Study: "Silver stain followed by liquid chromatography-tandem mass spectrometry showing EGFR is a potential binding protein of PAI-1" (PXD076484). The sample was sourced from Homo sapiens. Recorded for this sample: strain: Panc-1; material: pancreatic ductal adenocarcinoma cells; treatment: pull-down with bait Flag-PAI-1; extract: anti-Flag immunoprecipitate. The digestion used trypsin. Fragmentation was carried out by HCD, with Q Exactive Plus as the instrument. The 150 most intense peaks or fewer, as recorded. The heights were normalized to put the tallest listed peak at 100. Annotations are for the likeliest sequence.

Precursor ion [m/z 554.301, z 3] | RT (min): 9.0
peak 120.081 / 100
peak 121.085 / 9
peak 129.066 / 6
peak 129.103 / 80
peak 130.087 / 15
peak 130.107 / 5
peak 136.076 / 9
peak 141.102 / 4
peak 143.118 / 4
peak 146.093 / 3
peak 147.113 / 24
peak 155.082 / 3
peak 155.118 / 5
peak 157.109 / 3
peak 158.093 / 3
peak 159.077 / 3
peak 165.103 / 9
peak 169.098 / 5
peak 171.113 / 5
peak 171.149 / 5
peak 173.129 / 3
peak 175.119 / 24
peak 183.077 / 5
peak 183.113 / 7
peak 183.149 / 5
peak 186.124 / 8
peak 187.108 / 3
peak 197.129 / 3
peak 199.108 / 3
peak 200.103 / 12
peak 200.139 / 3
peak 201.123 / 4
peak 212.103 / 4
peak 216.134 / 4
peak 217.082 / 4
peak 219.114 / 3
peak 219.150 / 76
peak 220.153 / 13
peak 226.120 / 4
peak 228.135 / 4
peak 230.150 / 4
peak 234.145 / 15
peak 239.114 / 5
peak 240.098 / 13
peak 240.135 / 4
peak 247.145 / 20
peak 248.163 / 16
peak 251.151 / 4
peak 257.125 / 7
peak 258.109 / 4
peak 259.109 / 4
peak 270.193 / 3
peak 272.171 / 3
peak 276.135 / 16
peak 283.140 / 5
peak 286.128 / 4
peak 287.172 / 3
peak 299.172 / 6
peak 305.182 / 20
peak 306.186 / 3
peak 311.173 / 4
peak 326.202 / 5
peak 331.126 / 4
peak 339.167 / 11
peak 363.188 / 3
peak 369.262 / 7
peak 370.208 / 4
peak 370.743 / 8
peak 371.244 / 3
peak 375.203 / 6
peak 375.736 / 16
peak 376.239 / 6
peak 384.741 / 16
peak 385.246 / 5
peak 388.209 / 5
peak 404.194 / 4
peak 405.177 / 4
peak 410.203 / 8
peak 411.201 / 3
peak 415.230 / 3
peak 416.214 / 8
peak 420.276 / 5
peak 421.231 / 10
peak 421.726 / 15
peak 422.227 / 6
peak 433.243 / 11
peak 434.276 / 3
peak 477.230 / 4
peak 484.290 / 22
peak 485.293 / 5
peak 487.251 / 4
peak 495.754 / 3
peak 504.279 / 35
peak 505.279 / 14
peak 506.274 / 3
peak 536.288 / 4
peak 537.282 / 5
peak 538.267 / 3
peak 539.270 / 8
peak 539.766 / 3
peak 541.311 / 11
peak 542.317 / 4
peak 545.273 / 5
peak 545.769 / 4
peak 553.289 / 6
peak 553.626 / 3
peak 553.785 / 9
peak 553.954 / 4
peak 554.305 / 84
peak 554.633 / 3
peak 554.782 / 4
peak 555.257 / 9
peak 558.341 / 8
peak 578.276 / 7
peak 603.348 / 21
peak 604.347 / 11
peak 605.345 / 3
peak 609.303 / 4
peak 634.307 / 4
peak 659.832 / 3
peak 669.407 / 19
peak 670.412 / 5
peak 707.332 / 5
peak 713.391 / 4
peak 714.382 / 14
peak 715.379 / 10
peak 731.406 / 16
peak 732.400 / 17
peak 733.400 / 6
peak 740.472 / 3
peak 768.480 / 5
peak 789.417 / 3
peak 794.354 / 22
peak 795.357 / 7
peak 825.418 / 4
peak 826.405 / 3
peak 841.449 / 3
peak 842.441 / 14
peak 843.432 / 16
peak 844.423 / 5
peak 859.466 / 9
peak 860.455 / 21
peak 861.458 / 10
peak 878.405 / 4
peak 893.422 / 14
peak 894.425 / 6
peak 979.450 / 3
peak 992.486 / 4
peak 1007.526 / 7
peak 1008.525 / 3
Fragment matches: 129.103 [y1-18], 130.087 [y1-17], 130.107 [y1-18 13C], 147.113 [y1], 230.150 [y2-18], 248.163 [y2], 270.193 [b2], 326.202 [b6-18^2], 331.126 [TND internal], 363.188 [y3], 369.262 [b3], 375.736 [b7-18^2], 376.239 [b7-18^2 13C], 384.741 [b7^2], 385.246 [b7^2 13C], 434.276 [b8^2], 477.230 [y4], 484.290 [b4], 485.293 [b4 13C], 541.311 [b5], 542.317 [b5 13C], 554.305 [precursor^3], 578.276 [y5], 669.407 [b6], 670.412 [b6 13C], 707.332 [y6], 768.480 [b7], 794.354 [y7], 795.357 [y7 13C], 893.422 [y8], 894.425 [y8 13C], 992.486 [y9]
Candidates:
  RIVDGKVVSETNDTK, probability 0.99
Calculated monoisotopic mass: 1659.8792 Da
Intensity explained: 31%
Measured neutral mass: 1659.881 Da
Residues whose order the peaks leave open: R1-I2